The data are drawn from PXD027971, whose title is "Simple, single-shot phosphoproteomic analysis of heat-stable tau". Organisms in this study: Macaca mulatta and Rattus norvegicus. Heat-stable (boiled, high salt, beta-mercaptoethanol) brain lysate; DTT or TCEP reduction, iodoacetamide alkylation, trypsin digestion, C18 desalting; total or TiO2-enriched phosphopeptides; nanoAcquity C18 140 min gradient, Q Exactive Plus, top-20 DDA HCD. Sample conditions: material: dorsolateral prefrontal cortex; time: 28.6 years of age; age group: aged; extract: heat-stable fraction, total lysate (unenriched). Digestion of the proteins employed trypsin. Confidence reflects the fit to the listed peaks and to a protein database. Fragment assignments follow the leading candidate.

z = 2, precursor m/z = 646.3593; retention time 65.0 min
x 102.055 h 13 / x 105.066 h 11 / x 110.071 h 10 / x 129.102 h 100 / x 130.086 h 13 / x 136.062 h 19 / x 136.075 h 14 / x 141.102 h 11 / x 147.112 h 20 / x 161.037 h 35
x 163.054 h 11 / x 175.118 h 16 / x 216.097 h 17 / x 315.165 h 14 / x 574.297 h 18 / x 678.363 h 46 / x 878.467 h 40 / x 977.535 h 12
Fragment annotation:
175.118 → y1 +R
678.363 → y6
878.467 → y8 +TV
977.535 → y9 +V
216.097 → b2 +TN
315.165 → b3 +V
110.071 → H immonium
Proposed sequence: TNVVTVPTAHPR (90%)
Calculated mass: 1290.7044 Da; Error: -0.3 ppm; Explained intensity: 37%; Bond coverage: 5 of 11; Measured neutral mass: 1290.704 Da